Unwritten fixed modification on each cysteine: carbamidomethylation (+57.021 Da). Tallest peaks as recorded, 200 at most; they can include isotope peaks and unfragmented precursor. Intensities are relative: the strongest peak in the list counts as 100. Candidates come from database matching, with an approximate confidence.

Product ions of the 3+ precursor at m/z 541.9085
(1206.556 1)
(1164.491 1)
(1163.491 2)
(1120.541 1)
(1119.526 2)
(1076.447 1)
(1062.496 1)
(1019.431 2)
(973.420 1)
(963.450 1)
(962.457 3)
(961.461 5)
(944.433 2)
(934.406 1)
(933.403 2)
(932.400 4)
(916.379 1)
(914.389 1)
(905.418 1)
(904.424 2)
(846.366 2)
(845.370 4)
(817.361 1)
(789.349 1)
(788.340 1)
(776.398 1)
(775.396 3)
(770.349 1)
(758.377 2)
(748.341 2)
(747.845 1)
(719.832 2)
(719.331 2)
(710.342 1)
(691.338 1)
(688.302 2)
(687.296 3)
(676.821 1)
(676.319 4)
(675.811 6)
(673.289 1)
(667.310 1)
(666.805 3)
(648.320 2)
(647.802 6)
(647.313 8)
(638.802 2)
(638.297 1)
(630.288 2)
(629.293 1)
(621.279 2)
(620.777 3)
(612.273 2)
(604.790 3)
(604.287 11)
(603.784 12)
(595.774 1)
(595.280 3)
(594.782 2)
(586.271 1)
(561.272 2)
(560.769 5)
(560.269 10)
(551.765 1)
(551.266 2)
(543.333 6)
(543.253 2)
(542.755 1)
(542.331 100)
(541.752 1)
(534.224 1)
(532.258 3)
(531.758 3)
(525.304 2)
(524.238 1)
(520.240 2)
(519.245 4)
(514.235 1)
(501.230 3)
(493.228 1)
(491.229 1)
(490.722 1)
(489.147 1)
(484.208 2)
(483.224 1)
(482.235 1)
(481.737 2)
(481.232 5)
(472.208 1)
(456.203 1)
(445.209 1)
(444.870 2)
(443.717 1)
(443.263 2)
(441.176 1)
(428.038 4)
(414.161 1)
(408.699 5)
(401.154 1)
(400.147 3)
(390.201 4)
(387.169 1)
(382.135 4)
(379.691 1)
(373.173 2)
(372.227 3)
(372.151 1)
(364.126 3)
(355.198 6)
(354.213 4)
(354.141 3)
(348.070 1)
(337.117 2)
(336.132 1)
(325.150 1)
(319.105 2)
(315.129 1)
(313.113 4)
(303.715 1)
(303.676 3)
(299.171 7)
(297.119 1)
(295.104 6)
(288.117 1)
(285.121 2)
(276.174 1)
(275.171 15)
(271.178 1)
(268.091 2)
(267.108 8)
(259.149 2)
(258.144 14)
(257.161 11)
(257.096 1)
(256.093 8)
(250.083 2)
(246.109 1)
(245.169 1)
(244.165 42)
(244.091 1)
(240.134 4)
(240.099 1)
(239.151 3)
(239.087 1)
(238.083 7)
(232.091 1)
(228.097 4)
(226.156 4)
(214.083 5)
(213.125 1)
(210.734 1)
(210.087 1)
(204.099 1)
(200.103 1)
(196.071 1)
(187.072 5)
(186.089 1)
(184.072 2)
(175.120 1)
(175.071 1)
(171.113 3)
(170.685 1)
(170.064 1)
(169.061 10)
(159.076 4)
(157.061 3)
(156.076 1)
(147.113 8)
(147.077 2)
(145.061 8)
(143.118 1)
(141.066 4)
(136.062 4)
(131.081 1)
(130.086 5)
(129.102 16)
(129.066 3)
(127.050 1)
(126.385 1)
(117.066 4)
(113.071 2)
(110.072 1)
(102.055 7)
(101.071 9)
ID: EGSGSSGTGEQKEDQK, 0.99
Modified residues: none | Molecular formula: C62H102N20O31 | Theoretical neutral mass: 1622.7020 Da | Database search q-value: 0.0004 | Source protein: Stress-70 protein, mitochondrial (Hspa9, P38647) | Organism: Mus musculus | Observed mass: 1622.704 Da | Order not fixed by the main ion series: Q11-K12
Matched peaks:
| m/z | ion |
|---|---|
| 101.071 | imm(Q) |
| 102.055 | a1 |
| 129.102 | y1-H2O |
| 130.086 | y1-NH3 |
| 147.113 | y1 |
| 159.076 | a2 |
| 169.061 | b2-H2O |
| 170.064 | b2-H2O iso1 |
| 187.072 | b2 |
| 214.083 | SGS-H2O internal |
| 232.091 | SGS internal |
| 246.109 | a3 |
| 256.093 | b3-H2O |
| 257.096 | b3-H2O iso1 |
| 257.161 | y2-H2O |
| 258.144 | y2-NH3 |
| 259.149 | y2-NH3 iso1 |
| 275.171 | y2 |
| 276.174 | y2 iso1 |
| 288.117 | TGE internal |
| 297.119 | GEQ-H2O internal |
| 313.113 | b4-H2O |
| 315.129 | GEQ internal |
| 373.173 | y3-NH3 |
| 379.691 | y6-NH3++ |
| 390.201 | y3 |
| 400.147 | b5-H2O |
| 401.154 | b5-H2O iso1 |
| 443.717 | y7-H2O++ |
| 481.232 | y8++ |
| 481.737 | y8++ iso1 |
| 482.235 | y8++ iso2 |
| 501.230 | y4-H2O |
| 519.245 | y4 |
| 531.758 | y9++ |
| 532.258 | y9++ iso1 |
| 551.266 | y10-H2O++ |
| 551.765 | y10-H2O++ iso1 |
| 560.269 | y10++ |
| 560.769 | y10++ iso1 |
| 561.272 | y10++ iso2 |
| 594.782 | y11-H2O++ |
| 595.280 | y11-NH3++ |
| 603.784 | y11++ |
| 604.287 | y11++ iso1 |
| 604.790 | y11++ iso2 |
| 638.297 | y12-H2O++ |
| 638.802 | y12-H2O++ iso1 |
| 647.313 | y12++ |
| 666.805 | y13-H2O++ |
| 667.310 | y13-H2O++ iso1 |
| 675.811 | y13++ |
| 676.319 | y13++ iso1 |
| 676.821 | y13++ iso2 |
| 719.331 | y14++ |
| 719.832 | y14++ iso1 |
| 747.845 | y15++ |
| 748.341 | y15++ iso1 |
| 758.377 | y6-NH3 |
| 775.396 | y6 |
| 776.398 | y6 iso1 |
| 904.424 | y7 |
| 944.433 | y8-NH3 |
| 961.461 | y8 |
| 962.457 | y8 iso1 |
| 1062.496 | y9 |
| 1119.526 | y10 |
| 1206.556 | y11 |

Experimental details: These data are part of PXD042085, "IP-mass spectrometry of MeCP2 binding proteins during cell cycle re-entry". The sample derives from Mus musculus. Sample conditions: strain: NIH3T3; material: cells; time: 9 hours. Digested with trypsin. The spectra were recorded on Q Exactive.